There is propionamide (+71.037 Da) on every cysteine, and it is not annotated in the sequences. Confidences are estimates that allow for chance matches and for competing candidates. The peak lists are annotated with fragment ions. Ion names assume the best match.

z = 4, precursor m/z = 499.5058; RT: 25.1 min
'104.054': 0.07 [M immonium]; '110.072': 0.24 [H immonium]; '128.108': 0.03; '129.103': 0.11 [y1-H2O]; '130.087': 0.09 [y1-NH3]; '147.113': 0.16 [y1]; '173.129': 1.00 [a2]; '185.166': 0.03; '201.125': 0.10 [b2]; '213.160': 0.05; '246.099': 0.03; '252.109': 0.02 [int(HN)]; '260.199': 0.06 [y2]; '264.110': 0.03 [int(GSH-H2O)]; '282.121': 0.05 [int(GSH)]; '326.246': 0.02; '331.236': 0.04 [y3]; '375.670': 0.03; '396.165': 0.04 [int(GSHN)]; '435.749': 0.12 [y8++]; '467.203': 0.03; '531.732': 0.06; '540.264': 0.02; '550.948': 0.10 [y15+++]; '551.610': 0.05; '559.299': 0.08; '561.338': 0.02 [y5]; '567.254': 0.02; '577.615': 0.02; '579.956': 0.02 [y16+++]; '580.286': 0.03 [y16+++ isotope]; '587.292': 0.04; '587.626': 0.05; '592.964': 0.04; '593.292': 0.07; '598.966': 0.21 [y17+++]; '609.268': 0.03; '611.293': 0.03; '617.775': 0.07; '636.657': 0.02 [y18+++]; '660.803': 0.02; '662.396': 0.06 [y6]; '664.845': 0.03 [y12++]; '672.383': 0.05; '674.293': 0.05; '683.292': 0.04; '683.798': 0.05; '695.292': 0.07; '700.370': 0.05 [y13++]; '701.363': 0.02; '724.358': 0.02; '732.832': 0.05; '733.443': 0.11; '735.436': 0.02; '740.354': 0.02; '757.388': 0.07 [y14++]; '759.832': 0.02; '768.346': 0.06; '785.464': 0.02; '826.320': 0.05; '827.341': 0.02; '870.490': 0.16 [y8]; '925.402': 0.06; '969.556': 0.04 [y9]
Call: SLGSHNANNMVHATMVALK (99%)
Molecular formula: C83H139N27O26S2
Calculated monoisotopic mass: 1993.9826 Da
Intensity explained: 65%
Backbone bonds with an ion: 14 of 18
Residues whose order the peaks leave open: N8-M10, H12-A13, M15-V16

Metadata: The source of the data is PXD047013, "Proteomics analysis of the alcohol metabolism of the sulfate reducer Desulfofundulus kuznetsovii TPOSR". The sample originates from Desulfofundulus sp. TPOSR. Sample conditions: strain: TPOSR (DSM 110707); genome: GCF_011393055.1; material: cells; treatment: lactate (20 mM) as electron donor; time: mid-exponential phase. Digestion: trypsin. Acquired on Orbitrap Exploris 480 with HCD.